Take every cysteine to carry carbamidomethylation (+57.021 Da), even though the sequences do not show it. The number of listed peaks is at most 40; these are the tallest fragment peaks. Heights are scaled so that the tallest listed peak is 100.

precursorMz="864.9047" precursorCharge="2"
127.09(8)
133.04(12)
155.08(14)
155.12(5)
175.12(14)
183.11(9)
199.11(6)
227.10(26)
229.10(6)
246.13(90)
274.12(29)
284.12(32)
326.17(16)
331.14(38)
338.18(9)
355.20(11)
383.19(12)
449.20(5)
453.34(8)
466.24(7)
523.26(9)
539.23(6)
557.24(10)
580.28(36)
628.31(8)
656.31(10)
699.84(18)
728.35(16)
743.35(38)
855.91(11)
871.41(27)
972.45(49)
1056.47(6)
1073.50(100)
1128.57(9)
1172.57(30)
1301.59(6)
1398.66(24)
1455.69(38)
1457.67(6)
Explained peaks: 175.12 (y1 +R), 338.18 (y2 +Y), 466.24 (y3 +Q), 523.26 (y4 +G), 580.28 (y5 +G), 743.35 (y6 +Y), 871.41 (y7 +Q), 972.45 (y8 +T), 1073.50 (y9 +T), 1172.57 (y10 +V), 1398.66 (y12 +PE), 699.84 (y12++), 1455.69 (y13 +G), 728.35 (y13++), 274.12 (b2 +CL), 331.14 (b3 +G), 557.24 (b5 +PE), 656.31 (b6 +V), 1056.47 (y9-NH3), 539.23 (b5-H2O), 133.04 (a1), 246.13 (a2), 628.31 (a6), 127.09 (int GP-CO), 155.08 (int GP), 199.11 (int PE-CO), 227.10 (int PE), 284.12 (int GPE), 326.17 (int PEV), 383.19 (int GPEV)
Possible peptides:
  CLGPEVTTQYGGQYR (0.99)
Modified residues: only the fixed ones
Chemical formula: C74H113N21O25S
Theoretical neutral mass: 1727.7937 Da
Mass error: +0.7 ppm
Cleavages seen: 12 of 14
Order taken from the database: C1-L2, P4-E5

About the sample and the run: Derived from Homo sapiens. The sample: material: colorectal tissue, microdissected cells (FFPE); clinical group: normal mucosa. The data were collected using HCD fragmentation.